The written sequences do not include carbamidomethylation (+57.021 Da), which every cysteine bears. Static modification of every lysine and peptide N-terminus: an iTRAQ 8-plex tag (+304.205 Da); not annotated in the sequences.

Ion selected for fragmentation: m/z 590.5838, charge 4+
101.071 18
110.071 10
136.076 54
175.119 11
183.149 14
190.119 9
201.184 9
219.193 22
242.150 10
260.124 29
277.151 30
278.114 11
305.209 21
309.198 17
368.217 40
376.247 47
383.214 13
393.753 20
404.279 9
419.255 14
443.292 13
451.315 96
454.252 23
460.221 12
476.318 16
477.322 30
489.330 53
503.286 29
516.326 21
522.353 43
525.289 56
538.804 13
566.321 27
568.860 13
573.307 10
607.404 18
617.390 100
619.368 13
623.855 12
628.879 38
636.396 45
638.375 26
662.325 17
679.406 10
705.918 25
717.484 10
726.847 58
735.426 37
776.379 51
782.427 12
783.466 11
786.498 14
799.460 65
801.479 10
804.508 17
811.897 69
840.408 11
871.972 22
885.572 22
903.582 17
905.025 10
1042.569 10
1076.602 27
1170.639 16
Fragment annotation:
  617.390 b3
  451.315 y1
  799.460 y4
  136.076 imm(Y)
  489.330 b2
  376.247 b1
  636.396 y3
  522.353 y2
  1076.602 b8
  871.972 y15 2+
  305.209 whole tag
  101.071 imm(Q)
  1170.639 y9
  619.368 y3-NH3
  782.427 y4-NH3
  460.221 internal QPSF
  783.466 b5-H2O
  1042.569 y7
  242.150 internal GAI
  801.479 b5
Assignment: ALQPSFGAIGASGVYNAK, 99%
Mods: only the fixed ones
Formula: C93[13C]14H171N27[15N]2O30
Intensity explained: 41%
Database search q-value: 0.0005
Protein match: Amino acid transporter transmembrane domain-containing protein (PHATRDRAFT_50146, B7GD40)
Species: Phaeodactylum tricornutum

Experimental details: The specimen is from Phaeodactylum tricornutum. Recorded for this sample: material: cells. Digestion was done with trypsin. MS used: LTQ Orbitrap Velos.